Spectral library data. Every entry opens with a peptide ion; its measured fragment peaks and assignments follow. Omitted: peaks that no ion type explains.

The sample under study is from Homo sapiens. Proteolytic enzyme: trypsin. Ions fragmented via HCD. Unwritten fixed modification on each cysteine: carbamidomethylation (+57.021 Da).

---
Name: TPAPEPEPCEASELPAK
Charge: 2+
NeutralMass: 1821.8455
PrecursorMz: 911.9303
mzs: [169.097, 171.113, 199.108, 201.123, 209.091, 218.150, 227.102, 230.096, 252.134, 258.089, 270.144, 298.139, 315.202, 367.198, 387.133, 395.190, 428.286, 453.201, 458.171, 496.238, 551.268, 664.315, 674.244, 722.336, 777.358, 777.866, 1101.524, 1327.611, 1553.716]
intensities: [12, 29, 100, 6, 5, 24, 93, 6, 20, 10, 41, 8, 94, 7, 39, 8, 26, 7, 29, 24, 20, 11, 21, 21, 7, 10, 48, 50, 11]
ann: ["internal PA", "a2", "b2", "y2-17", "internal PE-18", "y2", "internal PE", "internal PC-28", "b3-18", "internal PC", "b3", "internal APE", "y3", "b4", "internal EPC", "internal PAPE", "y4", "internal PEPE", "internal PCEA", "b5", "y10(2+)", "y12(2+)", "internal PCEASE", "b7", "y14(2+)", "y14(2+) M+1", "y10", "y12", "y14"]
Match confidence: 99%

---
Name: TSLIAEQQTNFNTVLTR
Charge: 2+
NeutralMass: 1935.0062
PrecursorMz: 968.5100
mzs: [171.076, 175.119, 189.087, 227.175, 276.166, 284.160, 302.171, 387.262, 389.253, 415.257, 488.319, 587.337, 597.326, 615.336, 652.829, 703.409, 850.474, 964.519, 1065.566, 1193.632, 1304.677, 1321.677, 1450.734, 1504.724, 1521.778]
intensities: [7, 12, 7, 7, 29, 100, 65, 26, 69, 15, 14, 9, 9, 7, 8, 51, 40, 41, 99, 56, 25, 76, 51, 11, 68]
ann: ["b2-18", "y1", "b2", "internal LI", "y2", "b3-18", "b3", "a4", "y3", "b4", "y4", "a6", "y10(2+)", "b6", "y11-17(2+)", "y6", "y7", "y8", "y9", "y10", "y11-17", "y11", "y12", "y13-17", "y13"]
Match confidence: 99%

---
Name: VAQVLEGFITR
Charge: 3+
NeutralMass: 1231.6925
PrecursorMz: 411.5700
mzs: [120.081, 143.119, 171.113, 175.120, 177.103, 195.130, 200.103, 200.140, 205.097, 213.160, 228.134, 243.135, 259.140, 268.663, 276.168, 297.178, 299.172, 370.246, 389.251, 398.241, 511.326, 522.802, 536.321, 593.343, 697.394, 704.371, 722.386, 835.467]
intensities: [58, 2, 7, 6, 22, 7, 6, 3, 6, 8, 4, 4, 5, 6, 63, 3, 68, 13, 100, 49, 17, 5, 23, 80, 7, 25, 51, 4]
ann: ["imm F", "a2", "b2", "y1", "internal GF-28", "y3(2+)", "internal AQ", "internal QV-28", "internal GF", "internal VL", "internal QV", "internal LE", "y2-17", "y4(2+)", "y2", "y5(2+)", "b3", "a4", "y3", "b4", "b5", "y9-18(2+)", "y4", "y5", "b7", "y6-18", "y6", "y7"]
Match confidence: 90%